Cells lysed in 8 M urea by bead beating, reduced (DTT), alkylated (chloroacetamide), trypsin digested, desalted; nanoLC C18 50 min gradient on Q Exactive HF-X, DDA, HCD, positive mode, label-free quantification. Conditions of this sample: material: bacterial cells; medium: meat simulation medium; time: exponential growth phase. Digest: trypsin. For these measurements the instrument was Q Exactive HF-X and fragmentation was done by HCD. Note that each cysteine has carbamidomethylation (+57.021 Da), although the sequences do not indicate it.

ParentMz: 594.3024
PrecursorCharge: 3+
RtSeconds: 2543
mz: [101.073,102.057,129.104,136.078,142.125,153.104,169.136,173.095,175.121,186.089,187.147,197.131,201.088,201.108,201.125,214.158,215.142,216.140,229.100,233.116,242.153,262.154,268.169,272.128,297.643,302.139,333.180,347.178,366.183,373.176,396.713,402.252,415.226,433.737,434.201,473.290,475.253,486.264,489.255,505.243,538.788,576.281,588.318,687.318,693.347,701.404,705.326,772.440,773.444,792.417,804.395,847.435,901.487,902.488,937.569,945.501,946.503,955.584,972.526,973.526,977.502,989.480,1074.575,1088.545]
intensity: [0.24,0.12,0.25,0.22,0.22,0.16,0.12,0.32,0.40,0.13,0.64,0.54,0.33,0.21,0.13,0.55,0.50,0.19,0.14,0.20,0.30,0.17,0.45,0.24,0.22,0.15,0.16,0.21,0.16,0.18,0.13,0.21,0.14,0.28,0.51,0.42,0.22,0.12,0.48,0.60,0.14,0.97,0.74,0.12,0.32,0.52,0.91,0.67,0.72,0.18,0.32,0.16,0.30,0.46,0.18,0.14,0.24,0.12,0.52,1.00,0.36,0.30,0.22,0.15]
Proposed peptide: PMVEHVVGQVEAAGSDR (confidence 99%)
Chemical formula: C74H121N23O26S
Monoisotopic mass: 1779.8574 Da
Precursor mass error: +15.7 ppm
Explained intensity: 35%
Cleavages seen: 9 of 16
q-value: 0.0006
Species: Carnobacterium maltaromaticum
Neutral mass: 1779.885 Da
Residues whose order the peaks leave open: P1-H5, G8-Q9, G14-D16
Ion assignments:
101.073	imm Q
102.057	imm E
175.121	y1
201.108	a2
272.128	internal-EAA
297.643	b5^2
347.178	b6^2
366.183	internal-VEH
396.713	b7^2
434.201	y4
489.255	b9^2
505.243	y5
538.788	b10^2
576.281	y6
687.318	y7-18
693.347	b6
705.326	y7
792.417	b7
804.395	y8
977.502	b9
989.480	y10
1088.545	y11